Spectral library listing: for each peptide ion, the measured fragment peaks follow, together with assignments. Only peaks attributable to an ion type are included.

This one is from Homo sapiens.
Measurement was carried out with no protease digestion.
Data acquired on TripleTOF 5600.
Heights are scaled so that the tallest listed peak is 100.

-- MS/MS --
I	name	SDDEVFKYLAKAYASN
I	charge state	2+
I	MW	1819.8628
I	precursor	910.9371
mass/charge & Rel. Int. & Annotation \\
220.097 & 36 & y2+ \\
318.092 & 100 & b3+ \\
360.106 & 46 & DDE internal \\
363.201 & 33 & KAY internal \\
447.137 & 97 & b4+ \\
546.206 & 41 & b5+ \\
653.338 & 41 & y6+ \\
837.459 & 70 & y8+ \\
984.420 & 60 & b8+ \\
1000.497 & 67 & y9+ \\
1128.584 & 41 & y10+ \\
1168.540 & 42 & b10+ \\
1275.690 & 43 & y11+ \\
1296.624 & 43 & b11+ \\
Probability correct: 99%

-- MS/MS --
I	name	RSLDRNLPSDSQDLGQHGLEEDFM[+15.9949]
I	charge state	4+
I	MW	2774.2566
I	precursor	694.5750
mass/charge & Rel. Int. & Annotation \\
110.072 & 33 & imm H \\
120.081 & 26 & imm F \\
166.054 & 76 & y1+ \\
249.121 & 21 & y2-CH4SO+ \\
313.120 & 54 & y2+ \\
428.143 & 6 & y3+ \\
472.252 & 27 & b4+ \\
640.644 & 7 & b17+++ \\
678.563 & 9 & p-CH4SO++++ \\
725.381 & 7 & b6-NH3+ \\
740.368 & 9 & b20+++ \\
827.924 & 6 & b15++ \\
838.449 & 10 & b7-NH3+ \\
855.469 & 10 & b7+ \\
1137.550 & 12 & b10-NH3+ \\
1154.565 & 68 & b10+ \\
1369.659 & 8 & b12+ \\
1467.664 & 14 & b13-NH3+ \\
1484.696 & 100 & b13+ \\
1597.780 & 9 & b14+ \\
1654.802 & 20 & b15+ \\
1754.868 & 24 & a16+ \\
1765.846 & 8 & b16-NH3+ \\
1782.864 & 69 & b16+ \\
1919.925 & 11 & b17+ \\
Probability correct: 99%

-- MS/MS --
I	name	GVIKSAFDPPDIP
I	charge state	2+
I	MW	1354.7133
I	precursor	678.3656
mass/charge & Rel. Int. & Annotation \\
129.103 & 80 & a2+ \\
242.184 & 74 & a3+ \\
423.229 & 22 & y4-H2O+ \\
458.244 & 23 & b9++ \\
485.313 & 30 & b5+ \\
538.292 & 52 & y5+ \\
620.824 & 25 & b12++ \\
703.412 & 32 & b7+ \\
818.433 & 100 & b8+ \\
1127.569 & 69 & b11+ \\
1240.662 & 22 & b12+ \\
1355.723 & 38 & p+ \\
Probability correct: 99%